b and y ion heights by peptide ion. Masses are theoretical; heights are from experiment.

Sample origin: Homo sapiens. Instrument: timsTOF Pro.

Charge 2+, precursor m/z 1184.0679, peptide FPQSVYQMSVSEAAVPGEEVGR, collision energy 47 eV
	559.287, Intensität 9999 (b5)
	743.368, Intensität 8173 (y7)
	913.474, Intensität 5190 (y9)
	981.450, Intensität 5190 (b8)
	1517.726, Intensität 9423 (y15)

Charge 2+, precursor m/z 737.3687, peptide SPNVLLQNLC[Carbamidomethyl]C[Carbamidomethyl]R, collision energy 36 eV
	299.135, Intensität 7641 (b3)
	398.203, Intensität 6113 (b4)
	495.180, Intensität 6113 (y3)
	511.287, Intensität 1720 (b5)
	608.264, Intensität 2038 (y4)
	624.372, Intensität 5859 (b6)
	722.307, Intensität 6303 (y5)
	752.430, Intensität 4331 (b7)
	850.366, Intensität 6367 (y6)
	963.450, Intensität 7260 (y7)
	1076.534, Intensität 9999 (y8)
	1175.602, Intensität 2165 (y9)
	1289.645, Intensität 6240 (y10)

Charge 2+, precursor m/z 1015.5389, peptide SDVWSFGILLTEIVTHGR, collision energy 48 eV
	302.135, Intensität 9193 (b3)
	470.247, Intensität 7768 (y4)
	488.214, Intensität 7319 (b4)
	569.315, Intensität 2768 (y5)
	575.246, Intensität 9999 (b5)
	779.336, Intensität 9018 (b7)
	892.420, Intensität 4018 (b8)
	912.490, Intensität 7411 (y8)
	1005.504, Intensität 893 (b9)
	1025.574, Intensität 2053 (y9)
	1138.658, Intensität 5087 (y10)
	1251.742, Intensität 5000 (y11)

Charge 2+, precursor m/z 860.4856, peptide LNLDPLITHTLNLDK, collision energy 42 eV
	228.134, Intensität 9999 (b2)
	341.218, Intensität 9677 (b3)
	456.245, Intensität 6860 (b4)
	489.267, Intensität 3718 (y4)
	553.298, Intensität 4357 (b5)
	602.351, Intensität 4423 (y5)
	666.382, Intensität 3974 (b6)
	703.398, Intensität 6410 (y6)
	779.466, Intensität 4550 (b7)
	840.457, Intensität 5834 (y7)
	941.505, Intensität 4487 (y8)
	1017.573, Intensität 4357 (b9)
	1054.589, Intensität 2307 (y9)
	1118.620, Intensität 3269 (b10)
	1167.673, Intensität 7563 (y10)
	1264.726, Intensität 5639 (y11)
	1379.753, Intensität 3974 (y12)
	1492.837, Intensität 4550 (y13)
	1573.858, Intensität 5385 (b14)

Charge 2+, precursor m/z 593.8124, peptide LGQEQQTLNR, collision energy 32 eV
	299.171, Intensität 2124 (b3)
	402.246, Intensität 5405 (y3)
	428.214, Intensität 2240 (b4)
	503.294, Intensität 5058 (y4)
	556.273, Intensität 2433 (b5)
	631.352, Intensität 9921 (y5)
	684.331, Intensität 3320 (b6)
	759.411, Intensität 9999 (y6)
	785.379, Intensität 2355 (b7)
	888.453, Intensität 6601 (y7)
	898.463, Intensität 4323 (b8)
	1016.512, Intensität 5522 (y8)
	1073.533, Intensität 6410 (y9)

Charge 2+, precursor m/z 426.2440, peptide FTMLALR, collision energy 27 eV
	288.203, Intensität 4716 (y2)
	359.240, Intensität 7670 (y3)
	472.324, Intensität 6191 (y4)
	603.365, Intensität 9999 (y5)
	704.412, Intensität 6308 (y6)

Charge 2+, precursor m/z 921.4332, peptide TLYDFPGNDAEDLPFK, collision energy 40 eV
	378.202, Intensität 2800 (b3)
	391.234, Intensität 4284 (y3)
	493.229, Intensität 8798 (b4)
	504.318, Intensität 5258 (y4)
	619.345, Intensität 5429 (y5)
	640.298, Intensität 3828 (b5)
	748.388, Intensität 3427 (y6)
	819.425, Intensität 3486 (y7)
	908.415, Intensität 1999 (b8)
	934.452, Intensität 4914 (y8)
	1023.442, Intensität 5312 (b9)
	1105.516, Intensität 3427 (y10)
	1202.569, Intensität 9999 (y11)
	1349.637, Intensität 1658 (y12)
	1627.728, Intensität 3601 (y14)

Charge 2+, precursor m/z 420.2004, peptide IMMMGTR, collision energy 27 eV
	245.132, Intensität 3974 (b2)
	333.188, Intensität 2746 (y3)
	464.229, Intensität 9999 (y4)
	595.269, Intensität 4753 (y5)
	726.310, Intensität 2827 (y6)

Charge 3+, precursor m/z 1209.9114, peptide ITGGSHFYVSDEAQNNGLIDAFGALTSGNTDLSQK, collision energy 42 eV
	275.171, Intensität 5268 (y2)
	362.203, Intensität 4731 (y3)
	475.287, Intensität 4790 (y4)
	700.341, Intensität 4431 (b7)
	719.862, Intensität 5869 (y14^2+)
	805.405, Intensität 2215 (y7)
	862.427, Intensität 2993 (y8)
	863.405, Intensität 2934 (b8)
	889.392, Intensität 3952 (b17^2+)
	949.458, Intensität 6049 (y9)
	962.473, Intensität 4431 (b9)
	1002.477, Intensität 4909 (b19^2+)
	1050.506, Intensität 4370 (y10)
	1095.509, Intensität 4731 (b21^2+)
	1163.590, Intensität 4370 (y11)
	1164.532, Intensität 7602 (b11)
	1169.043, Intensität 9999 (b22^2+)
	1197.553, Intensität 539 (b23^2+)
	1233.072, Intensität 5869 (b24^2+)
	1290.115, Intensität 4492 (y25^2+)
	1291.649, Intensität 2873 (y13)
	1340.138, Intensität 5571 (b26^2+)
	1438.717, Intensität 2993 (y14)
	1509.754, Intensität 5571 (y15)
	1624.781, Intensität 4072 (y16)

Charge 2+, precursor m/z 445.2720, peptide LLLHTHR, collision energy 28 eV
	312.178, Intensität 3720 (y2)
	413.226, Intensität 3679 (y3)
	477.318, Intensität 3879 (b4)
	550.284, Intensität 9037 (y4)
	578.366, Intensität 4680 (b5)
	663.369, Intensität 9999 (y5)
	776.453, Intensität 4279 (y6)